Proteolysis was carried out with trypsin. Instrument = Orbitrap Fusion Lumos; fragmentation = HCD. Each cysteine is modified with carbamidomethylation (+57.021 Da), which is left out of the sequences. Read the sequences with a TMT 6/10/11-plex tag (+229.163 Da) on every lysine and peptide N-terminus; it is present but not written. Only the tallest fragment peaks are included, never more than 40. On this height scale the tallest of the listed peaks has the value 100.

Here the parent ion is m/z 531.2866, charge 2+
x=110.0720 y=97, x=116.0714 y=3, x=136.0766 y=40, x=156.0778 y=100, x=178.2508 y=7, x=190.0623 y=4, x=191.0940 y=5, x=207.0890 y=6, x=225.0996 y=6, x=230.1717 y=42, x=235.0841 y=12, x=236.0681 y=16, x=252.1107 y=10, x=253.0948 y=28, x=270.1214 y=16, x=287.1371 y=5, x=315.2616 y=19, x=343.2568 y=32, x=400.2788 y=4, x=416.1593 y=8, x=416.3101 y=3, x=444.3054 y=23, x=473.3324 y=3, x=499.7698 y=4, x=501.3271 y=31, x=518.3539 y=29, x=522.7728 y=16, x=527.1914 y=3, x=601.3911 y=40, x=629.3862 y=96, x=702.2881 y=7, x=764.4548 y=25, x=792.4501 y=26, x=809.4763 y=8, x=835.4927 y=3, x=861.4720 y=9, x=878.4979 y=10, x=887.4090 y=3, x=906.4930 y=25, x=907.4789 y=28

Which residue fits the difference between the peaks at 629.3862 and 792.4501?
Between the peaks lies a gap of 163.0639, matching tyrosine (Y), for which the residue mass is 163.0633.

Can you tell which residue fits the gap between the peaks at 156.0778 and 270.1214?
The match is asparagine (N): gap 114.0436, residue mass 114.0429.

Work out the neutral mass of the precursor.
Taking the proton mass 1.00728 off the m/z and then multiplying by 2 gives 1060.559 Da.

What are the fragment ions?
immonium H 110.0720 | immonium Y 136.0766 | y1 156.0778 | tag ion 230.1717 | y2-H2O 252.1107 | y2-NH3 253.0948 | y2 270.1214 | internal-TGQ 287.1371 | a1 315.2616 | b1 343.2568 | y3-NH3 416.1593 | a2 416.3101 | b2 444.3054 | a3 473.3324 | b3 501.3271 | precursor-NH3^2+ 522.7728 | a4 601.3911 | b4 629.3862 | y6-NH3 702.2881 | a5 764.4548 | b5 792.4501 | a6 878.4979 | b6 906.4930

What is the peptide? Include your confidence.
ITGQYNH
Posterior probability: 99%